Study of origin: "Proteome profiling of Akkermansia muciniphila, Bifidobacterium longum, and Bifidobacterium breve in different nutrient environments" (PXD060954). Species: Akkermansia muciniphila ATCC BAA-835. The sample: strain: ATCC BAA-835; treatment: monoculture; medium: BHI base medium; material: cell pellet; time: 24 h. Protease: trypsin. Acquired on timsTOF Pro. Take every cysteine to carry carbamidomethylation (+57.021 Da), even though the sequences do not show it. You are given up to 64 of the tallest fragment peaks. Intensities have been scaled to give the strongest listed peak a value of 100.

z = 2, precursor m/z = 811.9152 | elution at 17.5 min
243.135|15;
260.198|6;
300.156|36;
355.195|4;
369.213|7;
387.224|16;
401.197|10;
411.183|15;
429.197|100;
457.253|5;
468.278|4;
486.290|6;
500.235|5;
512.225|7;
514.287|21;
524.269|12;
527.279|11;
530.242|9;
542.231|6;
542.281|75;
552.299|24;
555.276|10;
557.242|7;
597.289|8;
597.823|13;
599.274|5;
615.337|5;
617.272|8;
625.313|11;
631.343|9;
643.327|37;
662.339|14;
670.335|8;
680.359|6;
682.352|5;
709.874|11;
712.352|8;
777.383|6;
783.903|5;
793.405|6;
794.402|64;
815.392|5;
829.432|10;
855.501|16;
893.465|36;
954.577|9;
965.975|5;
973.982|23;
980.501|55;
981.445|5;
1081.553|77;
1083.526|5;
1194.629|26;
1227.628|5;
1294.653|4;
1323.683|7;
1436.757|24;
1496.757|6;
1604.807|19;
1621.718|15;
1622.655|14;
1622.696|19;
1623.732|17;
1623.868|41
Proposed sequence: GELEITSVNQEYLK
Estimated confidence: confident
Modified residues: none | Calculated monoisotopic mass: 1621.8199 Da | Mass error: -2.5 ppm | Intensity explained: 66% | Cleavages seen: 10 of 13 | Taxon: Akkermansia muciniphila | Neutral mass: 1621.816 Da
Peak assignments:
243.135|15 (internal-EL);
260.198|6 (y2);
300.156|36 (b3);
355.195|4 (?);
369.213|7 (?);
387.224|16 (?);
401.197|10 (?);
411.183|15 (b4-H2O);
429.197|100 (b4);
457.253|5 (?);
468.278|4 (?);
486.290|6 (?);
500.235|5 (?);
512.225|7 (?);
514.287|21 (a5);
524.269|12 (b5-H2O);
527.279|11 (?);
530.242|9 (?);
542.231|6 (?);
542.281|75 (b5);
552.299|24 (y4);
555.276|10 (?);
557.242|7 (?);
597.289|8 (?);
597.823|13 (y10^2);
599.274|5 (?);
615.337|5 (a6);
617.272|8 (?);
625.313|11 (b6-H2O);
631.343|9 (?);
643.327|37 (b6);
662.339|14 (y11^2);
670.335|8 (?);
680.359|6 (y5);
682.352|5 (?);
709.874|11 (y12-H2O^2);
712.352|8 (b7-H2O);
777.383|6 (y6-NH3);
783.903|5 (?);
793.405|6 (?);
794.402|64 (y6);
815.392|5 (?);
829.432|10 (b8);
855.501|16 (?);
893.465|36 (y7);
954.577|9 (?);
965.975|5 (?);
973.982|23 (?);
980.501|55 (y8);
981.445|5 (?);
1081.553|77 (y9);
1083.526|5 (?);
1194.629|26 (y10);
1227.628|5 (?);
1294.653|4 (?);
1323.683|7 (y11);
1436.757|24 (y12);
1496.757|6 (?);
1604.807|19 (?);
1621.718|15 (?);
1622.655|14 (?);
1622.696|19 (?);
1623.732|17 (?);
1623.868|41 (?)